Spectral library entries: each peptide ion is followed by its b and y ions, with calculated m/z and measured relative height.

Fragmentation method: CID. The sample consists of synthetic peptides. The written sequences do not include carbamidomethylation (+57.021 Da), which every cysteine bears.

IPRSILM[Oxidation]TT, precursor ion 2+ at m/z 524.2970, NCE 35
221.113:28 [y2] | 367.245:8 [b3]
368.149:20 [y3] | 414.244:24 [b7 2+]
464.768:62 [b8 2+] | 467.755:36 [y8 2+]
481.233:10 [y4] | 567.361:22 [b5]
680.445:56 [b6] | 681.349:24 [y6]
827.481:100 [b7] | 837.450:6 [y7]
928.528:10 [b8] | 934.503:6 [y8]

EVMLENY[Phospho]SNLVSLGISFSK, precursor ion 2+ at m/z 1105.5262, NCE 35
381.213:1 [y3] | 468.245:18 [y4]
469.271:2 [y9 2+] | 473.243:1 [b4]
525.813:1 [y10 2+] | 581.329:5 [y5]
602.285:3 [b5] | 638.351:34 [y6]
716.328:2 [b6] | 751.435:12 [y7]
838.467:100 [y8] | 869.408:2 [y15 2+]
925.950:9 [y16 2+] | 937.535:26 [y9]
959.358:5 [b7] | 991.471:17 [y17 2+]
1041.005:10 [y18 2+] | 1046.390:7 [b8]
1050.619:11 [y10] | 1160.433:2 [b9]
1164.662:8 [y11] | 1251.694:17 [y12]
1273.517:10 [b10] | 1372.585:35 [b11]
1459.617:3 [b12] | 1494.724:8 [y13]
1572.702:8 [b13] | 1608.767:13 [y14]
1629.723:2 [b14] | 1737.809:4 [y15]
1742.807:11 [b15] | 1976.907:2 [b17]

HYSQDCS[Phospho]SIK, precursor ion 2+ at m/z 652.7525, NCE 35
260.197:4 [y2] | 301.130:87 [b2]
337.633:1 [y5 2+] | 347.229:13 [y3]
388.162:5 [b3] | 395.146:2 [y6 2+]
459.175:1 [y7 2+] | 479.642:1 [b7 2+]
502.691:2 [y8 2+] | 514.227:8 [y4]
516.220:6 [b4] | 523.158:1 [b8 2+]
579.700:12 [b9 2+] | 584.223:76 [y9 2+]
631.247:100 [b5] | 674.258:26 [y5]
789.285:12 [y6] | 791.278:5 [b6]
917.343:2 [y7] | 1004.375:92 [y8]
1158.392:7 [b9] | 1167.439:20 [y9]

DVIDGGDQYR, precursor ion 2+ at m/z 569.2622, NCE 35
175.119:2 [y1] | 215.103:32 [b2]
328.187:19 [b3] | 338.182:9 [y2]
443.214:16 [b4] | 462.215:96 [y8 2+]
466.241:6 [y3] | 500.235:6 [b5]
511.749:2 [y9 2+] | 557.257:3 [b6]
581.268:7 [y4] | 638.289:16 [y5]
672.284:3 [b7] | 695.311:51 [y6]
800.342:6 [b8] | 810.338:100 [y7]
923.422:50 [y8] | 963.405:5 [b9]

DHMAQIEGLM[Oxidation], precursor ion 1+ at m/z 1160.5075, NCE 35
384.134:4 [b3] | 455.171:3 [b4]
578.285:2 [y5] | 583.229:12 [b5]
696.313:26 [b6] | 706.344:3 [y6]
777.381:3 [y7] | 825.356:32 [b7]
882.377:19 [b8] | 908.422:4 [y8]
995.461:100 [b9] | 1045.480:14 [y9]

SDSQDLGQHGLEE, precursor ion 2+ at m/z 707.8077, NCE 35
277.103:7 [y2] | 290.098:2 [b3]
418.157:2 [b4] | 447.209:2 [y4]
484.707:1 [b9 2+] | 499.233:1 [y9 2+]
513.218:2 [b10 2+] | 533.184:14 [b5]
563.262:4 [y10 2+] | 569.760:13 [b11 2+]
584.267:9 [y5] | 606.778:34 [y11 2+]
634.281:100 [b12 2+] | 646.268:17 [b6]
664.292:3 [y12 2+] | 769.348:47 [y7]
831.348:5 [b8] | 882.432:21 [y8]
968.407:6 [b9] | 997.458:17 [y9]
1025.428:2 [b10] | 1125.517:2 [y10]
1138.512:42 [b11] | 1212.549:2 [y11]
1267.555:4 [b12]

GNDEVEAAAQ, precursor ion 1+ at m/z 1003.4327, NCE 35
489.230:8 [y5] | 515.210:3 [b5]
588.299:2 [y6] | 644.252:9 [b6]
715.289:32 [b7] | 717.341:2 [y7]
786.326:100 [b8] | 832.368:1 [y8]

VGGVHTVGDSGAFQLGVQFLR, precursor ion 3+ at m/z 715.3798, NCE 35
276.150:4 [b6 2+] | 288.203:7 [y2]
313.187:3 [b4] | 325.685:3 [b7 2+]
331.703:1 [y5 2+] | 354.195:1 [b8 2+]
360.214:2 [y6 2+] | 411.709:2 [b9 2+]
416.756:7 [y7 2+] | 435.271:21 [y3]
450.246:3 [b5] | 455.225:7 [b10 2+]
480.785:5 [y8 2+] | 483.736:4 [b11 2+]
519.254:7 [b12 2+] | 551.294:6 [b6]
554.319:13 [y9 2+] | 563.330:38 [y4]
589.838:2 [y10 2+] | 592.788:24 [b13 2+]
618.348:5 [y11 2+] | 650.362:11 [b7]
656.818:95 [b14 2+] | 661.864:5 [y12 2+]
662.398:31 [y5] | 707.383:5 [b8]
741.870:36 [b16 2+] | 747.889:4 [y14 2+]
791.405:46 [b17 2+] | 822.410:7 [b9]
832.504:37 [y7] | 847.947:5 [y16 2+]
855.434:51 [b18 2+] | 909.442:4 [b10]
916.476:4 [y17 2+] | 928.968:32 [b19 2+]
960.562:19 [y8] | 966.010:8 [y18 2+]
966.464:5 [b11] | 985.510:100 [b20 2+]
1023.032:2 [y20 2+] | 1037.501:17 [b12]
1107.631:5 [y9] | 1184.569:4 [b13]
1312.628:5 [b14]